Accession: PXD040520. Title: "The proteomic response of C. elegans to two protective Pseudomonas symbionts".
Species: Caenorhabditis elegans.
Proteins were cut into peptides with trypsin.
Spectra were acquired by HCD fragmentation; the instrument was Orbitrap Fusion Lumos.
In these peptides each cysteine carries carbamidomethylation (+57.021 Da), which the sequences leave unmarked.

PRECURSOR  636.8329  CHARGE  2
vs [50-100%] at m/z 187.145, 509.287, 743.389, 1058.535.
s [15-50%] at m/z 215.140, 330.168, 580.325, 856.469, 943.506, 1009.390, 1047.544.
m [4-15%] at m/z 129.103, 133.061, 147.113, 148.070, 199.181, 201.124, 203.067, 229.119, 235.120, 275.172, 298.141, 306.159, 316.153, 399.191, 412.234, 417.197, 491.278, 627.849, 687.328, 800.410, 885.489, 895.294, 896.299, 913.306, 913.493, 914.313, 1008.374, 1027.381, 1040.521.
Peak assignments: 580.325 y4 | 743.389 y5 +Y | 856.469 y6 +I | 943.506 y7 +S | 201.124 b2 +SI | 330.168 b3 +E | 417.197 b4 +S | 399.191 b4-H2O
Sequence: SIESIYNKYR (99%)
Modifications: none | Formula: C57H89N15O18 | Precursor error: +0.2 ppm | Explained intensity: 27% | Bonds covered: 5 of 9 | Protein match: Ankyrin repeat-containing protein F37A4.4 (F37A4.4, P41882) | Position in protein: 914-923 | Species: Caenorhabditis elegans | Residues the ladder does not order: S1-I2, N7-R10